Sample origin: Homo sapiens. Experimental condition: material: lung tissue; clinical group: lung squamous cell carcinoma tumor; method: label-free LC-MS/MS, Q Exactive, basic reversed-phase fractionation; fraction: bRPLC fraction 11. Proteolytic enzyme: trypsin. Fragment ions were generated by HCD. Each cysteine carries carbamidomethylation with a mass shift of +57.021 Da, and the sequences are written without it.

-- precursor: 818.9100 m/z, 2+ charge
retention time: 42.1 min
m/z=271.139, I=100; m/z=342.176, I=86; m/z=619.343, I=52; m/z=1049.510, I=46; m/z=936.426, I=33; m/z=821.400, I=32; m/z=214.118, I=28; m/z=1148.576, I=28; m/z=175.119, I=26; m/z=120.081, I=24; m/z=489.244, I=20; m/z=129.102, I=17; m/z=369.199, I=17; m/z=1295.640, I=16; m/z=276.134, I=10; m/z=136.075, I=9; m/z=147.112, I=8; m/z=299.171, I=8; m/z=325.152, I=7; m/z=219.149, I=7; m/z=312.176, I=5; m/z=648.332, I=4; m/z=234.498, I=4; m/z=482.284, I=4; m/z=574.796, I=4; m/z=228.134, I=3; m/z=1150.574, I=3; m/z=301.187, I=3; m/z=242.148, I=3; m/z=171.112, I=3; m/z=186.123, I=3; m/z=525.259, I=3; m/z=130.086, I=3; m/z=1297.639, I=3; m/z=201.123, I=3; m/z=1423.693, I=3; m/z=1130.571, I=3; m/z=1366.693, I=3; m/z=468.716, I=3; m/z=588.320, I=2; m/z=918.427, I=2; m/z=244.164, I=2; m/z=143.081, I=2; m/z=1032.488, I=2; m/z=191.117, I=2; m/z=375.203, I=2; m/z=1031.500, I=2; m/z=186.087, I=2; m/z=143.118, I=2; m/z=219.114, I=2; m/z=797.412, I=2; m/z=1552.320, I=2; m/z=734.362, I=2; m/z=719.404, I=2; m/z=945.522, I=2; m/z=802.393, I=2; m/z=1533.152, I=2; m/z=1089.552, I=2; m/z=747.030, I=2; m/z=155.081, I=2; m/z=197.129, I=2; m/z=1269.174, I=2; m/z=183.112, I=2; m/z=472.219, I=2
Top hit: [Carbamyl]-GLGAFVIDSDHLGHR, high, 99%
PTMs: carbamylation on the N-terminus
Elemental formula: C71H109N23O22
Error: -3.8 ppm
Backbone bonds with an ion: 13 of 14
Source protein: Bifunctional coenzyme A synthase (COASY, Q13057)
Position in protein: 380-394
Protein's organism: Homo sapiens
Stretches of unproven order: G1-L2
Fragment matches:
  175.12 y1
  312.18 y2
  369.20 y3
  482.28 y4
  619.34 y5
  734.36 y6
  821.40 y7
  936.43 y8
  468.72 y8(2+)
  1049.51 y9
  525.26 y9(2+)
  1148.58 y10
  574.80 y10(2+)
  1295.64 y11
  648.33 y11(2+)
  1366.69 y12
  1423.69 y13
  214.12 b2
  271.14 b3
  342.18 b4
  489.24 b5
  1031.50 y9-H2O
  1032.49 y9-NH3
  1130.57 y10-H2O
  186.12 a2
  143.12 internal LG-CO
  171.11 internal LG
  191.12 internal AF-CO
  219.11 internal AF
  242.15 internal LGA
  276.13 internal GAF
  375.20 internal GAFV
  120.08 F immonium